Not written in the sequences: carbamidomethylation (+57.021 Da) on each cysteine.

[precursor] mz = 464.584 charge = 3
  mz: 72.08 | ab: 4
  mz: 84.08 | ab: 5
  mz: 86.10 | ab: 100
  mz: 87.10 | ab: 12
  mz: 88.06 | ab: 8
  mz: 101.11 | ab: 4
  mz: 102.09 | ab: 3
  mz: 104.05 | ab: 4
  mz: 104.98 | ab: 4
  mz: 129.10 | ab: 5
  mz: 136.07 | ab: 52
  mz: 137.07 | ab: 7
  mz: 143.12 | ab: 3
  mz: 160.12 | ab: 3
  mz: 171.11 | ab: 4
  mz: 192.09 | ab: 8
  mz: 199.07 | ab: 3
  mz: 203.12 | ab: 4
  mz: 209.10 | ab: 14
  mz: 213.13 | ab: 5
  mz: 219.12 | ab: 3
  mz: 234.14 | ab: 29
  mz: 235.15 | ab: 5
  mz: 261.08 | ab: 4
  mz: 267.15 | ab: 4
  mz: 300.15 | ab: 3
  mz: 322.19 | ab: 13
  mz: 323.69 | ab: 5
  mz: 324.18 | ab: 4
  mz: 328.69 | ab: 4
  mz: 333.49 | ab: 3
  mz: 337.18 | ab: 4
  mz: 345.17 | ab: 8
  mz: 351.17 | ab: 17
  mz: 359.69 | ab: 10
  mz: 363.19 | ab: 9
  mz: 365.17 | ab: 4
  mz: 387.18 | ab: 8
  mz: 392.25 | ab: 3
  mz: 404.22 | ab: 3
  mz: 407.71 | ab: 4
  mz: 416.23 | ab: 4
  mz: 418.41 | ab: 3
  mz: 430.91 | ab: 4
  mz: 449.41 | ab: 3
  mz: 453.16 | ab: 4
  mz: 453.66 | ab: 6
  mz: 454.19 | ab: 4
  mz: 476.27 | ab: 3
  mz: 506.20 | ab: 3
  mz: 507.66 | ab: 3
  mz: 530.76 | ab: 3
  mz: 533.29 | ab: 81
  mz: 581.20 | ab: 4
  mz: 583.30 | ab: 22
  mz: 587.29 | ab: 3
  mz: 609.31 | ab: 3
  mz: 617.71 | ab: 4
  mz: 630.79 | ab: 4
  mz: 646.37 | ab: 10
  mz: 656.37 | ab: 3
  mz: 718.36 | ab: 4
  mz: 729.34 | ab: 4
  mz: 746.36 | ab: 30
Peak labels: K-17 immonium at 84.08, L/I immonium at 86.10, K immonium at 101.11, y1-18 at 129.10, Y immonium at 136.07, b2 at 209.10, y2 at 234.14, y5(2+) at 267.15, b3 at 322.19, y6(2+) at 323.69, y3-18 at 345.17, y3 at 363.19, b6-17(2+) at 365.17, int. GIES at 387.18, y4 at 476.27, y5 at 533.29, b5 at 583.30, y6 at 646.37, a6 at 718.36, b6-17 at 729.34, b6 at 746.36
Candidate sequences:
1. AHLFNYLGIESK (prob. 99%)
Modified residues: none; Theoretical neutral mass: 1390.7245 Da; Intensity explained: 68%; Cleavages seen: 8 of 11; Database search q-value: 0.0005; Organism: Haloferax mediterranei; Neutral mass: 1390.730 Da

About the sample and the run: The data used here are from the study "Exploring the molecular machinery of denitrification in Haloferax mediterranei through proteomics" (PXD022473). Sample organism: Haloferax mediterranei ATCC 33500. The sample: strain: R-4 (ATCC 33500); material: membrane fraction (detergent micelles); genotype: wild type; treatment: anaerobic with 50 mM nitrate (denitrifying); time: 6 days anaerobic incubation; medium: 20% salt water with 0.5% yeast extract; extract: Triton X-100 solubilised membrane proteins; method: reversed-phase peptide LC, positive ESI QTOF, Auto MS/MS. Peptides were generated by digestion with trypsin. Frag. method: CID.